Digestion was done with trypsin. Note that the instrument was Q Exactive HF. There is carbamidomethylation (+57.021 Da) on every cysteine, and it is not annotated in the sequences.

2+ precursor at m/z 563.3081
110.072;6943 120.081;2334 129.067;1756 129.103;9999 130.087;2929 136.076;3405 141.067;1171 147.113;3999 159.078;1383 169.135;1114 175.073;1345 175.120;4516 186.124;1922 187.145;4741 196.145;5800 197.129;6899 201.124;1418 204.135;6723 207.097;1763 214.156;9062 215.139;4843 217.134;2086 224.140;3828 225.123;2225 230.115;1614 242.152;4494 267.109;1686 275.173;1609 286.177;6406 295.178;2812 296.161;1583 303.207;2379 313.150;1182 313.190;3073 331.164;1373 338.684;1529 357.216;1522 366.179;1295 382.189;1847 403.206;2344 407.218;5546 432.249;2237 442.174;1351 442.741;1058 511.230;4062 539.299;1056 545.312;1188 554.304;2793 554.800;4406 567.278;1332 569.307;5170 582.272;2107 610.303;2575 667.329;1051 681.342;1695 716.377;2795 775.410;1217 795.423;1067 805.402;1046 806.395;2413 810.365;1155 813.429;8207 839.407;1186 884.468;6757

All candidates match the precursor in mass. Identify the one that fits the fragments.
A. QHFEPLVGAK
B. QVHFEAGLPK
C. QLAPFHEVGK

The peptide is QLAPFHEVGK (C). Matches (b and y ions) = 3 for A, 1 for B and 12 for C.

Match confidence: 0.99
What each peak is:
110.07  imm. H
120.08  imm. F
129.10  y1-H2O
130.09  y1-NH3
147.11  y1
186.12  y2-H2O
204.14  y2
214.16  a2
224.14  b2-H2O
225.12  b2-NH3
242.15  b2
267.11  int(HE)
286.18  y3-NH3
295.18  b3-H2O
296.16  b3-NH3
303.21  y3
313.19  b3
338.68  b6-H2O++
366.18  int(HEV)
382.19  int(PFH)
403.21  b7-H2O++
407.22  y7++
432.25  y4
442.74  y8++
511.23  int(PFHE)
539.30  b5-H2O
554.30  precursor-H2O++
554.80  precursor-NH3++
569.31  y5
610.30  int(PFHEV)
716.38  y6
795.42  y7-H2O
805.40  b7-H2O
806.40  b7-NH3
813.43  y7
884.47  y8